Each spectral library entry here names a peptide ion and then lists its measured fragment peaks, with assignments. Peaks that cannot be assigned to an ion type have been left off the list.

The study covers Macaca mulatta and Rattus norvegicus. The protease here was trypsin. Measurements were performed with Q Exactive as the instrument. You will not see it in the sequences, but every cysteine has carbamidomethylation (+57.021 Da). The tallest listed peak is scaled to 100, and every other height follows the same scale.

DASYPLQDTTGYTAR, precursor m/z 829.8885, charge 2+
136.0756	39	immonium Y
155.0817	2	internal-TA-H2O
159.0764	9	a2
173.0916	2	internal-TA
175.1190	12	y1
183.1493	18	internal-PL-CO
187.0711	22	b2
211.1441	12	internal-PL
242.1499	2	internal-LQ
246.1085	4	a3
246.1564	7	y2
256.0929	28	b3-H2O
274.1026	26	b3
339.2025	10	internal-PLQ
347.2014	6	y3
419.1563	6	b4-H2O
454.2290	8	internal-PLQD
458.2224	2	internal-LQDT
506.7385	2	y9^2
510.2702	2	y4
567.2873	10	y5
611.8058	16	y11^2
668.3361	7	y6
693.3386	7	y12^2
769.3838	21	y7
884.4084	26	y8
1012.4690	34	y9
1125.5564	14	y10
1222.6063	100	y11
Assignment confidence: confident

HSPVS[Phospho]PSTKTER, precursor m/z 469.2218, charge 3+
102.0552	14	immonium E
110.0716	100	immonium H
112.0871	6	immonium R-NH3
175.1189	42	y1
197.1032	17	a2
225.0980	67	b2
403.2130	8	b4-H2O
405.2097	26	y3
409.7209	15	y7^2
421.2253	7	b4
436.5606	14	p-H3PO4^3
444.2317	35	y8-H3PO4^2
490.2413	9	b5-H3PO4
493.7645	11	y9-H3PO4^2
533.3032	21	y4
542.2930	51	y10-H3PO4^2
585.8099	17	y11-H3PO4^2
634.3538	21	y5
721.3845	21	y6
818.4296	9	y7
887.4555	8	y8-H3PO4
Assignment confidence: confident

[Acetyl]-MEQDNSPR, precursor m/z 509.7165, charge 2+
84.0448	58	immonium E-H2O
88.0395	12	immonium D
101.0714	19	immonium Q
102.0552	60	immonium E
104.0530	44	immonium M
112.0871	21	immonium R-NH3
146.0631	63	a1
158.0916	12	y1-NH3
174.0580	44	b1
175.1186	84	y1
255.1440	15	y2-NH3
272.1712	100	y2
303.1003	8	b2
349.6624	13	y6-H2O^2
359.2028	20	y3
456.2185	11	y4-NH3
473.2415	41	y4
571.2448	16	y5-NH3
588.2714	58	y5
699.3009	18	y6-NH3
716.3307	41	y6
827.3596	7	y7-H2O
828.3507	11	y7-NH3
845.3717	32	y7
Assignment confidence: confident